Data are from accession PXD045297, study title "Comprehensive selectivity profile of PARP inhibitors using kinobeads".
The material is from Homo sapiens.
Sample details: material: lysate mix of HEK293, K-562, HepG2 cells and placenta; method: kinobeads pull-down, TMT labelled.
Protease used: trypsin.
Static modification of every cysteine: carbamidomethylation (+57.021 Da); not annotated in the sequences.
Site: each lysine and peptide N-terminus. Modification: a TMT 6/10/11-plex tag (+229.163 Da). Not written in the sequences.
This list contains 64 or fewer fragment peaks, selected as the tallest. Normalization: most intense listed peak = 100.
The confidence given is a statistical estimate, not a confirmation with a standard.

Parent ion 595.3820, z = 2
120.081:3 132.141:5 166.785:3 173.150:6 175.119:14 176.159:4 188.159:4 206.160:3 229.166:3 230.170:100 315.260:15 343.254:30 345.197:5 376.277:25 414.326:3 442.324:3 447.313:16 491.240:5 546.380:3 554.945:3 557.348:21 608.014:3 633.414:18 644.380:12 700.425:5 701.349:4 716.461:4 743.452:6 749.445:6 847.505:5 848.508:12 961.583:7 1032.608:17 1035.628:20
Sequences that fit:
1. LVDSVAK 0.99
Molecular formula: C48[13C]8H98N10[15N]2O15
Explained intensity: 65%
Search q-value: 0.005
Cleavage: one end was not made by the enzyme
Order not shown by the fragments: none
Labelled peaks:
m/z 230.170: tag ion
m/z 343.254: b1
m/z 376.277: y1
m/z 557.348: b3
m/z 633.414: y4
m/z 447.313: y2
m/z 315.260: a1
m/z 644.380: b4
m/z 743.452: b5
m/z 847.505: y6
m/z 546.380: y3
m/z 414.326: a2
m/z 442.324: b2